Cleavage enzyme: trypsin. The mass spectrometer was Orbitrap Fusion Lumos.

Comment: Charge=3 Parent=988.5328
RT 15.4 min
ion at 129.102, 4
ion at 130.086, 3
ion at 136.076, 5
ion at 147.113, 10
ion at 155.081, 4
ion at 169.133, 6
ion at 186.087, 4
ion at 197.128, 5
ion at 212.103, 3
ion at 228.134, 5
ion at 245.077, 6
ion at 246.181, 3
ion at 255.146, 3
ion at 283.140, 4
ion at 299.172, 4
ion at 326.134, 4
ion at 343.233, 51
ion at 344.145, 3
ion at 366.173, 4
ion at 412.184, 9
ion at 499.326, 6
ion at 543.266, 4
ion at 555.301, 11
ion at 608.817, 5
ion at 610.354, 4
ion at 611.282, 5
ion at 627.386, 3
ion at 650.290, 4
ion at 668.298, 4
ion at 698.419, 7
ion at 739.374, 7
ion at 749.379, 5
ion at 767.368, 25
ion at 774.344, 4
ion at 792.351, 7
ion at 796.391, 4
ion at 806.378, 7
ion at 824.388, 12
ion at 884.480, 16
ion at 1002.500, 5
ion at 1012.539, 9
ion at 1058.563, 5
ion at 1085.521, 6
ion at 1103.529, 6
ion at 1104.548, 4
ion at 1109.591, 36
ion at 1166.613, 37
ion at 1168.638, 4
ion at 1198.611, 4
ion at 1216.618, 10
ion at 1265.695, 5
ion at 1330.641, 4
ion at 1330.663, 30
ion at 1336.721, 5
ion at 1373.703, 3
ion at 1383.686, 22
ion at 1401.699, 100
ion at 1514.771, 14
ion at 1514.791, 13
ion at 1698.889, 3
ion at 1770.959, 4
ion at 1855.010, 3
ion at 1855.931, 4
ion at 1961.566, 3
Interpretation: EDVEYRPLTLNALLAVGPGAGEAQGVPVK [high]
Formula: C132H215N35O42
Calculated mass: 2962.5764 Da
Error: +0.1 ppm
Backbone bonds with an ion: 21 of 28
Annotated peaks:
m/z 1401.699: b12
m/z 343.233: y3
m/z 1166.613: y13
m/z 1109.591: y12
m/z 1330.663: b11
m/z 1383.686: b12-H2O
m/z 884.480: y9
m/z 1514.791: b13
m/z 555.301: y12(2+)
m/z 1216.618: b10
m/z 147.113: y1
m/z 1012.539: y11
m/z 412.184: int PGAGE
m/z 698.419: y7
m/z 792.351: b6
m/z 169.133: int VP-CO
m/z 1103.529: b9
m/z 1085.521: b9-H2O
m/z 499.326: y5
m/z 245.077: b2
m/z 1336.721: y15
m/z 1002.500: b8
m/z 197.128: int VP
m/z 1265.695: y14
m/z 608.817: b10(2+)
m/z 228.134: int LN
m/z 749.379: b13-NH3(2+)
m/z 136.076: imm. Y
m/z 610.354: y6-NH3
m/z 543.266: b9-H2O(2+)
m/z 299.172: int LNA
m/z 129.102: y1-H2O
m/z 155.081: int GP
m/z 326.134: b3-H2O
m/z 283.140: int GPGA
m/z 186.087: int NA
m/z 774.344: b6-H2O
m/z 1198.611: b10-H2O
m/z 1373.703: a12
m/z 130.086: y1-NH3
m/z 212.103: int GPG
m/z 627.386: y6
m/z 1698.889: b15
m/z 344.145: b3
m/z 246.181: y2
m/z 1855.010: b17